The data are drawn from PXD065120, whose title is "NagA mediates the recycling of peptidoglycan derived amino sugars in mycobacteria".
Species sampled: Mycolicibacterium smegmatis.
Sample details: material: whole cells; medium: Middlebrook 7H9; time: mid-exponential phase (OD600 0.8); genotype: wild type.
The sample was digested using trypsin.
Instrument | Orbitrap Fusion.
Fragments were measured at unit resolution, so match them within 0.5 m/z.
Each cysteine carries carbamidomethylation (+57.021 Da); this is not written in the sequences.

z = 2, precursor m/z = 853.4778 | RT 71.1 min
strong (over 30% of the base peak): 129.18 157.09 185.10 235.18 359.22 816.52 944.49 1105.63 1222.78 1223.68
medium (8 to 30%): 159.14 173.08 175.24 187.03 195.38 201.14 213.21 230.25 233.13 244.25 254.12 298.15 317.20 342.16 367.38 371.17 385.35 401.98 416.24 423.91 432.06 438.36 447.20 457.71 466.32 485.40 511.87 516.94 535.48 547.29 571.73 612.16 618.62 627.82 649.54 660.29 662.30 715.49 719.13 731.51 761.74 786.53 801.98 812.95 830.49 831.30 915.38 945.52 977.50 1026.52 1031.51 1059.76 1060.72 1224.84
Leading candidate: ALISVYDKTGLADLAR
How sure: 99%
Mods: none | Chemical formula: C76H128N20O24 | Calculated mass: 1704.9410 Da | Mass error: +0.0 ppm | Intensity explained: 37% | Backbone bonds with an ion: 10 of 15 | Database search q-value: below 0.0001 | Order not fixed by the main ion series: A1-L2, G10-D13, L14-A15
Matched peaks:
- b2, 185.10
- y9, 944.49
- y8, 816.52
- a2 or y1-H2O, 157.09
- y11, 1222.78
- y3, 359.22
- y10, 1059.76
- y1, 175.24
- b4, 385.35
- b3, 298.15
- b10-NH3, 1031.51
- y9 M+1, 945.52
- b4-H2O, 367.38
- y11^2, 612.16
- b5-H2O, 466.32
- y7, 715.49
- y14^2, 761.74
- y10 M+1, 1060.72